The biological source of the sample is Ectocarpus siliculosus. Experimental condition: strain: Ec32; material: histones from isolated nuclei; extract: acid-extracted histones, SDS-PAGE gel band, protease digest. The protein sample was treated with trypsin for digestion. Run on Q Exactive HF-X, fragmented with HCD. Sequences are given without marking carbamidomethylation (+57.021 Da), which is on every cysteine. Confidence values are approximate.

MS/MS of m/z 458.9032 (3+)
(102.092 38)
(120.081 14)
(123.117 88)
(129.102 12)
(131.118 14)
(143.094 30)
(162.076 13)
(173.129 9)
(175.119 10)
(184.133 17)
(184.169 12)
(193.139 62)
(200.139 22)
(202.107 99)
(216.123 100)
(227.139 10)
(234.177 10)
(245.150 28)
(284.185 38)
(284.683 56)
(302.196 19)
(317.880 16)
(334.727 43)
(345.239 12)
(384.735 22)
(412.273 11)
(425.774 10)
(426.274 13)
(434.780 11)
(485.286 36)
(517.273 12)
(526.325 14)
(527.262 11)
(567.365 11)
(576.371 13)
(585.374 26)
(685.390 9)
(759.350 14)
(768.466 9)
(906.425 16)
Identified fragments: 175.119 [y1], 527.262 [y5], 759.350 [y7], 906.425 [y8], 120.081 [immonium F]
Top candidate: LQNIFTMGHGTR (confidence 90%)
Formula: C59H95N19O17S; Precursor mass error: +0.3 ppm; Bond coverage: 4 of 11; Species: Ectocarpus siliculosus; Stretches of unproven order: L1-I4, T6-M7, G8-T11